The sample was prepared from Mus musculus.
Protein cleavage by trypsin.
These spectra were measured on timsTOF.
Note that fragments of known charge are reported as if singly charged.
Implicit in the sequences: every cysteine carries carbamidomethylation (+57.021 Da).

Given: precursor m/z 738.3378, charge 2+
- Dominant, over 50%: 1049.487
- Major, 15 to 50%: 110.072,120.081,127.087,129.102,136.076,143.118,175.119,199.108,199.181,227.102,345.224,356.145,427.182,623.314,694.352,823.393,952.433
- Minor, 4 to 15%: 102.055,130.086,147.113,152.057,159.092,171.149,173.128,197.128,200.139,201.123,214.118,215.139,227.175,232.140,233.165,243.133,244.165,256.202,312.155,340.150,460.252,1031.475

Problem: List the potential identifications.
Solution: (-17.03)-QDLSPEEAYDLGR (firm, 99%)

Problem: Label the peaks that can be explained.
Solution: 175.119 -> y1, 232.140 -> y2, 345.224 -> y3, 460.252 -> y4, 623.314 -> y5, 694.352 -> y6, 823.393 -> y7, 952.433 -> y8, 1049.487 -> y9, 340.150 -> b3, 427.182 -> b4, 1031.475 -> y9-H2O, 312.155 -> a3, 173.128 -> int(LS-CO), 199.108 -> int(PE-CO), 201.123 -> int(LS), 227.102 -> int(PE), 356.145 -> int(PEE), 102.055 -> E immonium, 136.076 -> Y immonium

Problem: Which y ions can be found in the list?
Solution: y1, y2, y3, y4, y5, y6, y7, y8 and y9.

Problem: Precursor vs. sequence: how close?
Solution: Error +2.3 ppm vs. calculated m/z 738.3361.

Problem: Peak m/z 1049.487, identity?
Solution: The signal at m/z 1049.487 corresponds to y9, namely the last 9 residues (PEEAYDLGR), charge 1+.